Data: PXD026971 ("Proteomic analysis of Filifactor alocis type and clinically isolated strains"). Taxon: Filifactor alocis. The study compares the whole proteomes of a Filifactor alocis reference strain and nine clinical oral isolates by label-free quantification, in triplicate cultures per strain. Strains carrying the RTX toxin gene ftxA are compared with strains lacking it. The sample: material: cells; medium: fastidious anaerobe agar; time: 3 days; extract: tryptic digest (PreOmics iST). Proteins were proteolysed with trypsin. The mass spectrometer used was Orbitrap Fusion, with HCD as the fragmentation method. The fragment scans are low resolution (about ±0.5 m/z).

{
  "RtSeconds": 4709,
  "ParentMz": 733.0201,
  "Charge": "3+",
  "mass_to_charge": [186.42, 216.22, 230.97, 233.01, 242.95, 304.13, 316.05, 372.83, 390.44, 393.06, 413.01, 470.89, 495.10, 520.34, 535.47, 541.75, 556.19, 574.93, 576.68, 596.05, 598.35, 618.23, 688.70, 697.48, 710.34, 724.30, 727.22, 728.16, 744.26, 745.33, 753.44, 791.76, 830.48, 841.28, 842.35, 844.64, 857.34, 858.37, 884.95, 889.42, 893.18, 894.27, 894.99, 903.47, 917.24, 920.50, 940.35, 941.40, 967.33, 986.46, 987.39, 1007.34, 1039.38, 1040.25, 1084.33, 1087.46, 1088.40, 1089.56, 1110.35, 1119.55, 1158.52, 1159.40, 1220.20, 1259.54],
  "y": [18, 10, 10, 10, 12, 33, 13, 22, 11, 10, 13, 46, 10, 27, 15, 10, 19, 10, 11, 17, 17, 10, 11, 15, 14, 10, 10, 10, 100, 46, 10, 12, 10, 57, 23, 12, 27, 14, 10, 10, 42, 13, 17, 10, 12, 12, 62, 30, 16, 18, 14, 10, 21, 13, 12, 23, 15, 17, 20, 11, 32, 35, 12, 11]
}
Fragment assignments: 304.13: y2+, 372.83: y6++, 470.89: b8++, 495.10: b4+, 520.34: b9++, 556.19: b10++, 744.26: y6+, 745.33: y6+ 13C, 841.28: b7+, 842.35: b7+ 13C, 857.34: y7+, 858.37: y7+ 13C, 940.35: b8+, 941.40: b8+ 13C, 986.46: y8+, 987.39: y8+ 13C, 1039.38: b9+, 1040.25: b9+ 13C, 1087.46: y9+, 1088.40: y9+ 13C, 1158.52: y10+
Matches:
1. HLEDMTNVVATEIPLDDER 99%
Mods: none
Backbone bonds with an ion: 9 of 18
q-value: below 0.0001
From protein: DNA polymerase III PolC-type (polC, D6GRA9)
Location: 1073-1091
Observed mass: 2196.038 Da
Stretches of unproven order: H1-D4, M5-N7, P14-D17, E18-R19